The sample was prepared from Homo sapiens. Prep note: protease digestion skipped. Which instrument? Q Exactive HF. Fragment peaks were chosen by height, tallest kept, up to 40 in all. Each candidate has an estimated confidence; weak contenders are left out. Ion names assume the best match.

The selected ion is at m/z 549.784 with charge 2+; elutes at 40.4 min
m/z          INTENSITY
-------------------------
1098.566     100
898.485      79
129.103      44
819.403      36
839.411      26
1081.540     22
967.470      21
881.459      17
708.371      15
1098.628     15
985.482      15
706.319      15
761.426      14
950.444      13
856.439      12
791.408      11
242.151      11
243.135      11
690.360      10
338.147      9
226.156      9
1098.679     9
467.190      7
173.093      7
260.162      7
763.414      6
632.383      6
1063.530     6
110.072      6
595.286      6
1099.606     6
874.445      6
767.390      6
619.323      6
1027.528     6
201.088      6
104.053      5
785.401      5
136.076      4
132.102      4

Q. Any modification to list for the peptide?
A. No, none.

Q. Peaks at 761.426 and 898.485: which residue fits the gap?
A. The two peaks differ by 137.059; this matches histidine (H), residue mass 137.059.

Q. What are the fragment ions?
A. 132.102 y(1) +L, 260.162 y(2) +Q, 632.383 y(5) +KLM, 761.426 y(6) +E, 898.485 y(7) +H, 1027.528 y(8) +E, 201.088 b(2) +AE, 338.147 b(3) +H, 467.190 b(4) +E, 595.286 b(5) +K, 708.371 b(6) +L, 839.411 b(7) +M, 967.470 b(8) +Q, 242.151 y(2)-H2O, 243.135 y(2)-NH3, 881.459 y(7)-NH3, 690.360 b(6)-H2O, 950.444 b(8)-NH3, 173.093 a(2), 1098.566 p, 104.053 immonium M, 110.072 immonium H

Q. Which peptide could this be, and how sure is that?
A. AEHEKLMQL (0.99)

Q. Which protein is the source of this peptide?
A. Ankycorbin (RAI14, Q9P0K7), residues 679 to 687.

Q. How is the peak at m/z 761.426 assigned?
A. m/z 761.426 represents y(6), namely the last 6 residues (EKLMQL), charge 1+.